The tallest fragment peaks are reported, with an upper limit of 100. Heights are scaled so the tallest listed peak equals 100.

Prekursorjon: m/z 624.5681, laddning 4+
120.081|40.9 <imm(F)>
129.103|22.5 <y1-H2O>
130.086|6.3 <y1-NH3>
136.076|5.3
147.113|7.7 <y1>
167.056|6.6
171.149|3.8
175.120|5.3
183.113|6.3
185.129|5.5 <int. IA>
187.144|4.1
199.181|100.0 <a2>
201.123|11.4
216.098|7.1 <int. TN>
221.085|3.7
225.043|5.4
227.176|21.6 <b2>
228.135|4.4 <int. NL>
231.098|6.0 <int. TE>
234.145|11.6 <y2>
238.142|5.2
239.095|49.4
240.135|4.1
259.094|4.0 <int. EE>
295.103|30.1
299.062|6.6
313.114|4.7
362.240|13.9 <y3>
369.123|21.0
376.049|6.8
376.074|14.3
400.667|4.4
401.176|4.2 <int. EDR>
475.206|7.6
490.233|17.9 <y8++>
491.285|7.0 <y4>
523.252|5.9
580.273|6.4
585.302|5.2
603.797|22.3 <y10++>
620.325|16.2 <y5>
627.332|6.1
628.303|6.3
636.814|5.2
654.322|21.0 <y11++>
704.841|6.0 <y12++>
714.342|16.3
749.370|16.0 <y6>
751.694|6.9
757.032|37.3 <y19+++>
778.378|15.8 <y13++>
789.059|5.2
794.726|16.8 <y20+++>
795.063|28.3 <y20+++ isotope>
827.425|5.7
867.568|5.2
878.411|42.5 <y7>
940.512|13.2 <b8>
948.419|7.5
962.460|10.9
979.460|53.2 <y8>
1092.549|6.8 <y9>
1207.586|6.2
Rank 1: LLEDRIAEFTTNLTEEEEKSK
Conf.: confident
Monoisotopic mass: 2494.2439 Da; Mass error: -0.2 ppm; Intensity explained: 65%; Bond coverage: 15 of 20; From protein: Myosin-9 (MYH9, P35579); Neutral mass: 2494.243 Da; Order not fixed by the main ion series: E3-E8

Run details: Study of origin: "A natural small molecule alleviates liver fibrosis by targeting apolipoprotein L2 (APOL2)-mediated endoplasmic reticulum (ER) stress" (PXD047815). Sample from Homo sapiens. Protease: trypsin. Mass spectrometer Q Exactive, fragmentation HCD.